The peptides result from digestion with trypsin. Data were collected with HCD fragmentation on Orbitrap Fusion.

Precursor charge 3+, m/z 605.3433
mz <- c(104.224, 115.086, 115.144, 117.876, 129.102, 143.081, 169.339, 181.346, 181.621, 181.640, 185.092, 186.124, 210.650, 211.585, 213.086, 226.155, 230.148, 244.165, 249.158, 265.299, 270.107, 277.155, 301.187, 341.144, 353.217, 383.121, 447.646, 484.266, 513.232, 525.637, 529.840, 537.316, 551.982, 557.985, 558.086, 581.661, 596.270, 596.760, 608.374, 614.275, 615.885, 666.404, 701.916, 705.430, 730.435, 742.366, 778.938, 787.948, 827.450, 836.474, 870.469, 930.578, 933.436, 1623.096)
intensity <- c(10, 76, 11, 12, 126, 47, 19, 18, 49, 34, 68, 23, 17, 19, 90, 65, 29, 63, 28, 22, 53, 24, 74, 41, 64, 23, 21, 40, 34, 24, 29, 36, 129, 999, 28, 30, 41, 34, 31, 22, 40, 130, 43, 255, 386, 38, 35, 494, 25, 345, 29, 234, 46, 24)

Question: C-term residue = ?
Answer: Lysine (K)

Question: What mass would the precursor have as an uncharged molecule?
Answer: M = (m/z − 1.00728) × 3 = 1813.008 Da.

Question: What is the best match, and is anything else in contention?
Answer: AAPDGATATKPKPPPIGPK
Chance of being right: 99%

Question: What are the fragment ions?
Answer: a2 = 115.086 | y1-H2O = 129.102 | b2 = 143.081 | int PD-CO = 185.092 | int PD = 213.086 | y2-H2O = 226.155 | int TK = 230.148 | y2 = 244.165 | int PDG = 270.107 | y3 = 301.187 | int APDG = 341.144 | y7^2+ = 353.217 | int PDGATA = 513.232 | y16^3+ = 525.637 | y10^2+ = 529.840 | y17^3+ = 557.985 | y18^3+ = 581.661 | y6 = 608.374 | y12^2+ = 615.885 | y13^2+ = 666.404 | y14^2+ = 701.916 | y7 = 705.430 | y15^2+ = 730.435 | y16-H2O^2+ = 778.938 | y16^2+ = 787.948 | y17^2+ = 836.474 | y9 = 930.578